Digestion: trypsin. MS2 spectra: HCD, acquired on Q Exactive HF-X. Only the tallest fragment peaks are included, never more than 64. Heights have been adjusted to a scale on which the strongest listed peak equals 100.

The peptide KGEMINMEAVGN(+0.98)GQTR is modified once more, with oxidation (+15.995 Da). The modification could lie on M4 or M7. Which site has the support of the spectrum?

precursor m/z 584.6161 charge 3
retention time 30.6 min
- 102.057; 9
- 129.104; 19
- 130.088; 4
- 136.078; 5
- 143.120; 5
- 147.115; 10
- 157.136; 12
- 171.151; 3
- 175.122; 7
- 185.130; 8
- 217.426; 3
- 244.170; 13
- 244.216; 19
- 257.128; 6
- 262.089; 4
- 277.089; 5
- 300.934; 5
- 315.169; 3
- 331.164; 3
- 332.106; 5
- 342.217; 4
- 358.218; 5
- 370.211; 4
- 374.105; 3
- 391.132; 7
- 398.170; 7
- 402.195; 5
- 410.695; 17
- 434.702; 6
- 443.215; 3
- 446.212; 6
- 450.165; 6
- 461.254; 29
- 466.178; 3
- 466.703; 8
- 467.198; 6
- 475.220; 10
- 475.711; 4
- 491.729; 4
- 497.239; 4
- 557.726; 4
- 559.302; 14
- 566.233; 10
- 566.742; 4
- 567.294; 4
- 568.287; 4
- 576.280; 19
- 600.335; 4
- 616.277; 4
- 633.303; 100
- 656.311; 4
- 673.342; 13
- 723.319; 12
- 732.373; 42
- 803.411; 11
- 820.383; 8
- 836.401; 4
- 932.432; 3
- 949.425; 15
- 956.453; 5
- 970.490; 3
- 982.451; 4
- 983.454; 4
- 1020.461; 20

Ion(s) b4+ at 446.212, b5+ at 559.302 and b6+ at 673.342: match for M7, no match for M4. The peptide is KGEMINM(+15.99)EAVGN(+0.98)GQTR; the site is M7.

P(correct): 99%
Peak assignments: 102.057 immonium E; 175.122 y1+; 262.089 int. NM(+15.99); 277.089 int. M(+15.99)E; 315.169 b3+; 391.132 int. NM(+15.99)E; 410.695 b7++; 446.212 b4+; 461.254 y4+; 466.703 b8-NH3++; 475.220 b8++; 559.302 b5+; 576.280 y5+; 616.277 y6-NH3+; 633.303 y6+; 656.311 b6-NH3+; 673.342 b6+; 732.373 y7+; 803.411 y8+; 820.383 b7+; 949.425 b8+; 1020.461 b9+